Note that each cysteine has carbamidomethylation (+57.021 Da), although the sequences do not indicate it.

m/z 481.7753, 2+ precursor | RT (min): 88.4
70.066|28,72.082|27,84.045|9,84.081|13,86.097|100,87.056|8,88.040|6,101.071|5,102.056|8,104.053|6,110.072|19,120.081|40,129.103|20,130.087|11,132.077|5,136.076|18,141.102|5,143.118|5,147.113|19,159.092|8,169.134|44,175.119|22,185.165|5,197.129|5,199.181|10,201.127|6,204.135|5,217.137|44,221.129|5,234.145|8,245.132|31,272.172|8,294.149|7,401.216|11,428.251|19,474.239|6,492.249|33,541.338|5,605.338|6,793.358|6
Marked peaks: 86.097 [imm L/I], 217.137 [a2], 492.249 [y4], 245.132 [b2], 70.066 [imm P], 129.103 [y1-H2O], 147.113 [y1], 428.251 [y4-CH4SO], 84.081 [imm K-NH3], 130.087 [y1-NH3], 294.149 [y2], 104.053 [imm M], 474.239 [y4-H2O], 605.338 [y5], 541.338 [y5-CH4SO]
Proposed peptide: LMIIPTM[Oxidation]K
Confidence in the match: 99%
Modified residues: oxidation on M7 | Formula: C43H79N9O11S2 | Precursor mass error: +2.1 ppm | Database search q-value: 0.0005 | Protein match: RuvB-like 1 (ruvb-1, O17607) | Stretches of unproven order: L1-M2, P5-T6

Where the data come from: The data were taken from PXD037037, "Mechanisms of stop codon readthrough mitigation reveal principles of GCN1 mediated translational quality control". Species in the dataset: Caenorhabditis elegans and Homo sapiens. The proteins had been digested by trypsin. Fragment spectra were generated by HCD and measured on Q Exactive HF.